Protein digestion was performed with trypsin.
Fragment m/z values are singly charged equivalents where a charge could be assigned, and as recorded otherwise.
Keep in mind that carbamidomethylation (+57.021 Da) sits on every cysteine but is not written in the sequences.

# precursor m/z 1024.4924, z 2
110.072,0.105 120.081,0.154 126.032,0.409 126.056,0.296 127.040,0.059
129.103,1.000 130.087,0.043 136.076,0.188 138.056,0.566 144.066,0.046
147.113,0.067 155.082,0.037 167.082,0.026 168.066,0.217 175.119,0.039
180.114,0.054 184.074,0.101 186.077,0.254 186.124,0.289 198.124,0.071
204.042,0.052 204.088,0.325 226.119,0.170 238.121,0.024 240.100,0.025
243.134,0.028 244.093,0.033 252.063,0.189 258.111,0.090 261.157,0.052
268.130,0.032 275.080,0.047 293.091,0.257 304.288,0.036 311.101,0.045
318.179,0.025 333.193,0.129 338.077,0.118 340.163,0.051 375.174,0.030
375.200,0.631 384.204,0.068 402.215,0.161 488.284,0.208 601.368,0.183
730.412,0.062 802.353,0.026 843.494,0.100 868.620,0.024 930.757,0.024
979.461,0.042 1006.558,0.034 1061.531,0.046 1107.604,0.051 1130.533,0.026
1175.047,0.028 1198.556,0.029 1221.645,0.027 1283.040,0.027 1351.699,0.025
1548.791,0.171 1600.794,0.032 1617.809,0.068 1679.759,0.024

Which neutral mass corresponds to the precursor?
The value is 2046.970 Da, the product of (m/z − 1.00728) and 2.

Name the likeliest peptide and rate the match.
FGKS[Phospho]PTENTYLELIGGNK (firm)

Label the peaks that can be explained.
120.081: imm. F, 129.103: y1-H2O, 130.087: y1-NH3, 136.076: imm. Y, 147.113: y1, 261.157: y2, 318.179: y3, 333.193: b3, 375.200: y4, 402.215: b4-H3PO4, 488.284: y5, 601.368: y6, 730.412: y7, 843.494: y8, 1006.558: y9, 1107.604: y10, 1221.645: y11, 1548.791: y14, 1617.809: y15-H3PO4

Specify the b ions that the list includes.
b3.